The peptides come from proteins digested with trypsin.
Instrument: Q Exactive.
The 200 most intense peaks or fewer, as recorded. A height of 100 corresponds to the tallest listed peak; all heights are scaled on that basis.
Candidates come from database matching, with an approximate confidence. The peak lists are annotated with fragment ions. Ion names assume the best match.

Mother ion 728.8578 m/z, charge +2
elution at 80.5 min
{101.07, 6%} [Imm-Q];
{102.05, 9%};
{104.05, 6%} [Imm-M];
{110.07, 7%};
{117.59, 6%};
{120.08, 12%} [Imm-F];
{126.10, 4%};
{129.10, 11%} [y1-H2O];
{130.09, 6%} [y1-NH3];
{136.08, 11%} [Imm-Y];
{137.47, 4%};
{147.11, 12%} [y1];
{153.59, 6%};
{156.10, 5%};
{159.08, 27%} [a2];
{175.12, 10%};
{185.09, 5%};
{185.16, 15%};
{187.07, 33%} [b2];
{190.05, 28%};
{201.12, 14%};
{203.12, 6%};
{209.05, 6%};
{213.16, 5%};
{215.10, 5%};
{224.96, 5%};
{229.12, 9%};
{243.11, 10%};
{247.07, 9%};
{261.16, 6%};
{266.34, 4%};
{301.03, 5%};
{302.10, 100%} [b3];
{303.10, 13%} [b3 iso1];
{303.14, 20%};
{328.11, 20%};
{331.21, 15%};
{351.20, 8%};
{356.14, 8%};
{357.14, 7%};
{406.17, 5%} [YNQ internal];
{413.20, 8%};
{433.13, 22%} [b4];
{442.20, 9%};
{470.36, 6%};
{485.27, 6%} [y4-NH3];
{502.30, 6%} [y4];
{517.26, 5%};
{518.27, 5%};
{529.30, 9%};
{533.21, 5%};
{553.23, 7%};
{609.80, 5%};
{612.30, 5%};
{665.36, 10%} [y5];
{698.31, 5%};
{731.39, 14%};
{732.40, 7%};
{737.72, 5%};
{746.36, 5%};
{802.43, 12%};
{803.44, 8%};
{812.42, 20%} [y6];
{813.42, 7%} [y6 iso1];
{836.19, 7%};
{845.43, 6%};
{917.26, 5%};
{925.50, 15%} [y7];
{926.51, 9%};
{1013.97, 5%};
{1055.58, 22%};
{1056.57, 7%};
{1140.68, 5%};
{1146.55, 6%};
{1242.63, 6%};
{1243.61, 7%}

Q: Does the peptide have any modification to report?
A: No reportable modification.

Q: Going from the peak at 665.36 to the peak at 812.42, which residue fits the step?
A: A gap of 147.06 fits phenylalanine (F), residue mass 147.07.

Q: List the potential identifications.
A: {"DADMVIFYNQIK": 0.99}